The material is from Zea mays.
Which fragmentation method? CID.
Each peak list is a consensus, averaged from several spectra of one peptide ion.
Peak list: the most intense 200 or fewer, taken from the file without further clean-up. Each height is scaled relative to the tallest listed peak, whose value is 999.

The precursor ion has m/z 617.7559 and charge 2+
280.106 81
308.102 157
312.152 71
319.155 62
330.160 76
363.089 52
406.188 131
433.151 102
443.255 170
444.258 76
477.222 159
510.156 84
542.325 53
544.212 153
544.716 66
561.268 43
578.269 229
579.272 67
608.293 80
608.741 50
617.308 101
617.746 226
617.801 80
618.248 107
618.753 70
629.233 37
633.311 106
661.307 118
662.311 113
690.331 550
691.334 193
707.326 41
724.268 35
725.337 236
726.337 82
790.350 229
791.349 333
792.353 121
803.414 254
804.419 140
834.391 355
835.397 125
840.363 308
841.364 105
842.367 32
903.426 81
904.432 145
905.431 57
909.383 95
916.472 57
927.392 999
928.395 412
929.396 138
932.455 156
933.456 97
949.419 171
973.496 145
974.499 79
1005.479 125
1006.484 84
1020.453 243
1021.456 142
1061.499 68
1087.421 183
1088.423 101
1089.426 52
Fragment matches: 319.155 y3 +DGK, 406.188 y4 +S, 477.222 y5 +A, 578.269 y6 +T, 725.337 y7 +F, 840.363 y8 +D, 927.392 y9 +S, 1087.421 y10 +C(cam), 544.212 y10^2+, 308.102 b2 +FC(cam), 510.156 b4 +SD, 707.326 y7-H2O, 909.383 y9-H2O, 280.106 a2, 608.741 precursor-H2O^2+, 617.746 precursor^2+, 363.089 int(C(cam)SD), 544.716 y10^2+ isotope, 579.272 y6 isotope, 618.248 precursor^2+ isotope, 618.753 precursor^2+ 2nd isotope, 726.337 y7 isotope, 841.364 y8 isotope, 842.367 y8 2nd isotope, 928.395 y9 isotope, 929.396 y9 2nd isotope, 1088.423 y10 isotope, 1089.426 y10 2nd isotope
Peptide call: FC(cam)SDFTASDGK 0.99
Mods: carbamidomethylation on C2
Formula: C52H75N13O20S
Share of listed intensity explained: 46%
Bond coverage: 8 of 10
Order not shown by the fragments: D9-K11